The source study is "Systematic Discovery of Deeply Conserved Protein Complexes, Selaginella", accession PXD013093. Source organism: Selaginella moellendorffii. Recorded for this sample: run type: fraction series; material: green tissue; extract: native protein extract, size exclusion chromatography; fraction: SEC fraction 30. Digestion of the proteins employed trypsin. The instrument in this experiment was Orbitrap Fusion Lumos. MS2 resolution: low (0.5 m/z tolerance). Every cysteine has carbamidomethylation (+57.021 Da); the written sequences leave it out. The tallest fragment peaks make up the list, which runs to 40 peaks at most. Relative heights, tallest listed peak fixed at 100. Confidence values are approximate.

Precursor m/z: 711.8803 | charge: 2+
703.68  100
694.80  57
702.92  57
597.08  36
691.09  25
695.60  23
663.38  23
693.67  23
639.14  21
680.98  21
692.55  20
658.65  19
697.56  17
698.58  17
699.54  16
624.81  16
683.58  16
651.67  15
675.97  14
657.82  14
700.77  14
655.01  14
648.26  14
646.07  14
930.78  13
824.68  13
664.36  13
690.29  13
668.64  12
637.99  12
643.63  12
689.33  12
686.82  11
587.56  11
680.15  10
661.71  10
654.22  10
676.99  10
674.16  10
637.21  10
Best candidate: HGAQVTMVLTTHK
ID confidence: strong
Competing matches: none in contention
Molecular formula: C61H103N19O18S; Calculated monoisotopic mass: 1421.7449 Da; Matched intensity: 20%; Backbone bonds with an ion: 0 of 12; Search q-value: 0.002; Protein match: hydroxyacylglutathione hydrolase (SELMODRAFT_149526, D8RSK7); Taxon: Selaginella moellendorffii; Stretches of unproven order: H1-K13
Fragment matches: 702.92 prec-H2O 2+ | 703.68 prec-NH3 2+